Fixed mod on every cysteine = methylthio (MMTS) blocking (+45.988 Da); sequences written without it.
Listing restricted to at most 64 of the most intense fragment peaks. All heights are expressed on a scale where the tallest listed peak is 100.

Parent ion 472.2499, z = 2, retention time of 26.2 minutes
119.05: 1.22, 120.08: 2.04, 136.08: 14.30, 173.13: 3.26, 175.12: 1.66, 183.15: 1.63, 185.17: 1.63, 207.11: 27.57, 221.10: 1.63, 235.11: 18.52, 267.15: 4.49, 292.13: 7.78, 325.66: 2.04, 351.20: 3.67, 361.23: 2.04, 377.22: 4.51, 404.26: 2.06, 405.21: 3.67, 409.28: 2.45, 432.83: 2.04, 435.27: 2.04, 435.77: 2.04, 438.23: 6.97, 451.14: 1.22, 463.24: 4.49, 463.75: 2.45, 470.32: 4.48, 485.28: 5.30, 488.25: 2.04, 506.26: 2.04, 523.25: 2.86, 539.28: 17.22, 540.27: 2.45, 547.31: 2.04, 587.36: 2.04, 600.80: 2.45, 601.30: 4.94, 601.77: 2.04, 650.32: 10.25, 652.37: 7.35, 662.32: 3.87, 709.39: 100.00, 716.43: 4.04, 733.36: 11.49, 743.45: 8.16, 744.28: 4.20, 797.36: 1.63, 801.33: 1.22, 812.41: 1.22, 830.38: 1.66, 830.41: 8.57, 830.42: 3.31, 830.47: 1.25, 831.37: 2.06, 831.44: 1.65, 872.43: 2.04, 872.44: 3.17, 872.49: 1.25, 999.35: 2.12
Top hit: AYGITSFGK
Conf.: 0.99
Other candidates: none in contention
Elemental formula: C44H66N10O13 | Monoisotopic mass: 942.4811 Da | Mass error: +4.4 ppm | Species: Trypanosoma brucei | Precursor neutral mass: 942.485 Da | Order not shown by the fragments: F7-K9
Ions assigned: {"y3 +FGK": 351.20, "y4 +S": 438.23, "y5 +T": 539.28, "y6 +I": 652.37, "y7 +G": 709.39, "y8 +Y": 872.44, "b2 +AY": 235.11, "b3 +G": 292.13, "b4 +I": 405.21, "b5 +T": 506.26, "b5-H2O": 488.25, "a2": 207.11, "a4": 377.22, "p-H2O++": 463.24, "YG internal": 221.10, "imm(F)": 120.08, "imm(Y)": 136.08, "p-H2O++ 13C": 463.75}

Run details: The biological material was derived from Trypanosoma brucei. Sample details: genotype: PIH1D1 RNAi knockdown. Proteolysis was carried out with trypsin. Data were collected on TripleTOF 5600.